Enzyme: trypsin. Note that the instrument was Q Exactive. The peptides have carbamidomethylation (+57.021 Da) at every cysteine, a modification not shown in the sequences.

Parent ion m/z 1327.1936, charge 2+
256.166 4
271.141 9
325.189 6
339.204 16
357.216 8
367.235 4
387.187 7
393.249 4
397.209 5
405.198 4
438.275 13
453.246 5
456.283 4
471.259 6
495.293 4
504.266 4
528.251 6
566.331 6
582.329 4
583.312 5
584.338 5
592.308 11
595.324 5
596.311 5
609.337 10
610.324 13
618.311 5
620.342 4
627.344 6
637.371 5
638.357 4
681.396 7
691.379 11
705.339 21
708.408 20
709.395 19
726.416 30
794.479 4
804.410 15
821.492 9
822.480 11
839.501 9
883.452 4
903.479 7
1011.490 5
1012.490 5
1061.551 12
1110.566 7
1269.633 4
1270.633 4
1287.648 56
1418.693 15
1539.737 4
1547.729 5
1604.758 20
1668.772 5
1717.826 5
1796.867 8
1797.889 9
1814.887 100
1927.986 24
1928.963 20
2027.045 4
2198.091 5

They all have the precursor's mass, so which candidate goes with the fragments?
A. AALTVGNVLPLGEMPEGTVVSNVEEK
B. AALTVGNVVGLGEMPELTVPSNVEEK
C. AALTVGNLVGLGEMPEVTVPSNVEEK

Candidate A. b and y ions matched in the spectrum: 22 for A, 12 for B and 12 for C.

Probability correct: 0.99
Fragment annotation: 405.198 is y3, 504.266 is y4, 618.311 is y5, 705.339 is y6, 804.410 is y7, 903.479 is y8, 1061.551 is y10, 1287.648 is y12, 1418.693 is y13, 1547.729 is y14, 1604.758 is y15, 1717.826 is y16, 1814.887 is y17, 1927.986 is y18, 2027.045 is y19, 2198.091 is y21, 256.166 is b3, 357.216 is b4, 456.283 is b5, 627.344 is b7, 726.416 is b8, 839.501 is b9, 387.187 is y3-H2O, 1269.633 is y12-H2O, 1270.633 is y12-NH3, 1796.867 is y17-H2O, 339.204 is b4-H2O, 438.275 is b5-H2O, 495.293 is b6-H2O, 609.337 is b7-H2O, 610.324 is b7-NH3, 708.408 is b8-H2O, 709.395 is b8-NH3, 821.492 is b9-H2O, 822.480 is b9-NH3, 271.141 is internal-VGN, 397.209 is internal-PLGE, 528.251 is internal-PLGEM, 583.312 is internal-PEGTVV